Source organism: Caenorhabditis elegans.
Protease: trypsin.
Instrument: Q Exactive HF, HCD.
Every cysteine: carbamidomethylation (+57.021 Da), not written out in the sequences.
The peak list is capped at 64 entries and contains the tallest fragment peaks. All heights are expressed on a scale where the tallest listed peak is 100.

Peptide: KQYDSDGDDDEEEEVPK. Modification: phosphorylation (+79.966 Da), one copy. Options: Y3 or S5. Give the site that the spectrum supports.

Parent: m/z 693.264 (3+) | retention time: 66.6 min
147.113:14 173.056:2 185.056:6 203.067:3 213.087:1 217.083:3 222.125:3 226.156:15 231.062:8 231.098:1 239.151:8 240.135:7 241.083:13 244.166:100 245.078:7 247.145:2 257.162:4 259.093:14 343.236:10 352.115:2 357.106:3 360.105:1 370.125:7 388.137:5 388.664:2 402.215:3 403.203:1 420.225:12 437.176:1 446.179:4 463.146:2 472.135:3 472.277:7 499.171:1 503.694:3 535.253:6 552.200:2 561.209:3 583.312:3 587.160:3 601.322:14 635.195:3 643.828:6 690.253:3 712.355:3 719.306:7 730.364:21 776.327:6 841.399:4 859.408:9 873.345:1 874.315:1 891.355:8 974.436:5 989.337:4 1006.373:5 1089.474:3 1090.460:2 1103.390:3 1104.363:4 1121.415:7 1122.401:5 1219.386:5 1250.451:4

The modification is on S5: KQYDS[Phospho]DGDDDEEEEVPK. It is S5, and not Y3, that fits b3 at 420.225 and b4 at 535.253.

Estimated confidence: 99%
Annotated peaks: 244.166 y2; 730.364 y6; 226.156 y2-18; 601.322 y5; 259.093 internal EE; 147.113 y1; 241.083 internal EE-18; 420.225 b3; 343.236 y3; 859.408 y7; 891.355 b8-98; 239.151 b2-18; 231.062 internal DD; 1121.415 b10-98; 472.277 y4; 240.135 b2-17; 719.306 b6-98; 245.078 internal DE; 370.125 internal EEE-18; 776.327 b7-98; 535.253 b4; 388.137 internal EEE; 974.436 y8; 1006.373 b9-98; 1219.386 b10; 257.162 b2; 1250.451 b11-98; 841.399 y7-18; 446.179 b8-98^2; 989.337 b8; 1104.363 b9; 203.067 internal DD-28; 561.209 b10-98^2; 503.694 b9-98^2; 712.355 y6-18; 583.312 y5-18; 217.083 internal DE-28; 1089.474 y9; 690.253 b12-98^2; 402.215 b3-18; 388.664 b7-98^2; 173.056 internal DG; 360.105 internal DDE; 231.098 internal EE-28; 403.203 b3-17